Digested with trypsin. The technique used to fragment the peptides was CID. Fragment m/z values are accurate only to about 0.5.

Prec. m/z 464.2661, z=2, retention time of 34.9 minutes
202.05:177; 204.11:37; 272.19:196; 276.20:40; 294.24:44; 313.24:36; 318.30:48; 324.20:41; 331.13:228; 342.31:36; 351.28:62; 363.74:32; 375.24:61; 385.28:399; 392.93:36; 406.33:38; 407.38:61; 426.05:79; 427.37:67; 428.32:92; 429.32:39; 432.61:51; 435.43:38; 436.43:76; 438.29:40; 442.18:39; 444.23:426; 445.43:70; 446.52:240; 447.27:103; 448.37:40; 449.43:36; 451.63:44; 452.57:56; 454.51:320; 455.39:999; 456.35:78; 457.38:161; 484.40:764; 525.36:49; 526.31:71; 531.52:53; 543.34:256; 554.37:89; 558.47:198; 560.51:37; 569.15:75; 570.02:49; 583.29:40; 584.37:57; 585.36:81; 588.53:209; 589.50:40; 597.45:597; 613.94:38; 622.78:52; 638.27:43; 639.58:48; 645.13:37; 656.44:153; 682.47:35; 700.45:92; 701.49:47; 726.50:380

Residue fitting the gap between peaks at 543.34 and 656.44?
Observed difference: 113.10. Matching residue: leucine or isoleucine (L/I). Residue mass: 113.08.

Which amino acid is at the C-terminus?
Arginine [R].

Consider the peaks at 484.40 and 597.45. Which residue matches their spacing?
Peak-to-peak difference 113.05; matches leucine or isoleucine (L/I), residue mass 113.08.

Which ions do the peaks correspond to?
ion	m/z
y2	272.19
y3	385.28
y4	484.40
y5	597.45
y6	726.50
b2	202.05
b3	331.13
b4	444.23
b5	543.34
b6	656.44
b5-H2O	525.36
b5-NH3	526.31
parent-H2O²⁺	455.39
b4 M+1	445.43

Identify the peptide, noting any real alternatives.
1. NSEIVLPR: 99%

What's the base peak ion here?
The identity of the m/z 455.39 peak is parent-H2O²⁺: the whole peptide after loss of water.